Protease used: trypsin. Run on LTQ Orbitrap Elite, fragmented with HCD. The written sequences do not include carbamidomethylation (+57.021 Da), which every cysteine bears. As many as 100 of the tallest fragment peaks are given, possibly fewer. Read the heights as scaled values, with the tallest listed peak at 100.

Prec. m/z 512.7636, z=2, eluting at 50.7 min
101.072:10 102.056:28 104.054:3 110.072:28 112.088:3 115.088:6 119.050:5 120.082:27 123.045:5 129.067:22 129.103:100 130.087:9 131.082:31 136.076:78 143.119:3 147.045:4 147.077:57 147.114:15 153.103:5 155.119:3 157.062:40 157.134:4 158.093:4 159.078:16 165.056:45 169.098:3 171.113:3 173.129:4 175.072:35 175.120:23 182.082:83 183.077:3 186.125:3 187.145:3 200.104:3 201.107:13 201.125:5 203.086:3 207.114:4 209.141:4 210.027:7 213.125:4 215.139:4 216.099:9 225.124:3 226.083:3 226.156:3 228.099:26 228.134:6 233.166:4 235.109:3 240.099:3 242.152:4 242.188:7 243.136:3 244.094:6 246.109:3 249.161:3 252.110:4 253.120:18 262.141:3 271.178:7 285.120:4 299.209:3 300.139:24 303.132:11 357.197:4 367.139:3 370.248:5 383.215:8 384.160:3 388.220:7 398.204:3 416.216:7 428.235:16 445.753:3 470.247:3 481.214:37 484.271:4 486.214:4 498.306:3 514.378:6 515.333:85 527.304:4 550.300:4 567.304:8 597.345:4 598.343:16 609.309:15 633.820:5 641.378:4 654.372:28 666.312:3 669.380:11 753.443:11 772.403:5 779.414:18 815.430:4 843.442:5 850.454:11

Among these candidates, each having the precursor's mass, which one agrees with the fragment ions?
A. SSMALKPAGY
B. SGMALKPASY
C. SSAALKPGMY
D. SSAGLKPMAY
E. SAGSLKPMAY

D fits best. Looking at matched b and y ions, we get 4 for A, 2 for B, 6 for C, 13 for D and 11 for E.

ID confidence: confident
Peaks accounted for: 182.08 -> y1; 136.08 -> immonium Y; 147.08 -> a2; 157.06 -> b2-H2O; 481.21 -> y4; 175.07 -> b2; 228.10 -> b3-H2O; 300.14 -> internal PMA; 253.12 -> y2; 779.41 -> y7; 428.24 -> internal KPMA; 609.31 -> y5; 850.45 -> y8; 303.13 -> b4; 216.10 -> internal SAG; 388.22 -> a5; 416.22 -> b5; 370.25 -> internal AGLK; 772.40 -> b8; 843.44 -> b9; 285.12 -> b4-H2O; 357.20 -> internal KPM; 242.15 -> internal AGL; 384.16 -> y3; 398.20 -> b5-H2O; 246.11 -> b3; 104.05 -> immonium M; 299.21 -> internal GLK; 235.11 -> y2-H2O